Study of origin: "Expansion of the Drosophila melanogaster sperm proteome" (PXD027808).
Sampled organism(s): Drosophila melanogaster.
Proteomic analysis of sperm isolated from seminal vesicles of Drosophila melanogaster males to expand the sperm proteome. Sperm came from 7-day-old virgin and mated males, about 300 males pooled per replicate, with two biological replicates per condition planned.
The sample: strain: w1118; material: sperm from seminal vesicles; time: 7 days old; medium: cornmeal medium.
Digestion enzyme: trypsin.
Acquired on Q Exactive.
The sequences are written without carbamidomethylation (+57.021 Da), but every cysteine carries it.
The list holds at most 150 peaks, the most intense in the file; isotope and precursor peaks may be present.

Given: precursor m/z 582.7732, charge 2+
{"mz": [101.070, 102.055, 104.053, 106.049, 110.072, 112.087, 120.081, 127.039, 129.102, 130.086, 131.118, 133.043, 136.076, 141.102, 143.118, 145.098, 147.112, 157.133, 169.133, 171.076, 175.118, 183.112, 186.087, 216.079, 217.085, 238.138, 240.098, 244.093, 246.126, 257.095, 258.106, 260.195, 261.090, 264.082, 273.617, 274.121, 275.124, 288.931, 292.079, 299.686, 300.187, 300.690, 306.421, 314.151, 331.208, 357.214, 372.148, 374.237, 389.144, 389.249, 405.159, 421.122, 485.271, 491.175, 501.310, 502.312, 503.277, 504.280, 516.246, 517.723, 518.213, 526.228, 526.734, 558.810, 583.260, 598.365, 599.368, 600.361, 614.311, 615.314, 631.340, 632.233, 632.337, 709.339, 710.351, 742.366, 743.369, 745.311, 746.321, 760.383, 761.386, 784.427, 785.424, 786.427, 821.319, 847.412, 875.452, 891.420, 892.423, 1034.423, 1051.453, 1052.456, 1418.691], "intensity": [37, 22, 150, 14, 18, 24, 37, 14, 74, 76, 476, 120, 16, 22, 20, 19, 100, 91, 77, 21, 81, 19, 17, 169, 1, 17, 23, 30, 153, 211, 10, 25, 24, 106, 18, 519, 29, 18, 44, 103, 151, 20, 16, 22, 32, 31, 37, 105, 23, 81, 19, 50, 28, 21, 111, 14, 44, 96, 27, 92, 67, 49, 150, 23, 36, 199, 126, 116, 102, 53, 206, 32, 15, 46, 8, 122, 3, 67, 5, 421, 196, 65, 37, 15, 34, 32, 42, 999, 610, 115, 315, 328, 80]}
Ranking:
- ICMEQENIK - 0.99
Modifications: only the fixed ones; Formula: C47H81N13O17S2; Theoretical neutral mass: 1163.5315 Da; Bonds covered: 8 of 8; Order taken from the database: none
Interpreted peaks: y1 +K at 147.112, y2 +I at 260.195, y3 +N at 374.237, y4 +E at 503.277, y5 +Q at 631.340, y6 +E at 760.383, y7 +M at 891.420, y8 +C at 1051.453, y8(2+) at 526.228, b2 +IC at 274.121, b3 +M at 405.159, y1-H2O at 129.102, y1-NH3 at 130.086, y3-NH3 at 357.214, y4-H2O at 485.271, y5-NH3 at 614.311, y6-H2O at 742.366, y8-NH3 at 1034.423, y8-NH3(2+) at 517.723, a2 at 246.126, int(EQ-H2O) at 240.098, int(EN) at 244.093, int(EQ) at 258.106, int(ME) at 261.090, int(CM-CO) at 264.082, int(CM) at 292.079, int(QEN) at 372.148, int(MEQ) at 389.144, int(CME) at 421.122, imm. Q at 101.070, imm. E at 102.055, imm. M at 104.053, imm. C(cam) at 133.043, b2 13C at 275.124, y5-NH3 13C at 615.314, y5 13C at 632.337, y6-H2O 13C at 743.369, y6 13C at 761.386, y7 13C at 892.423, y8 13C at 1052.456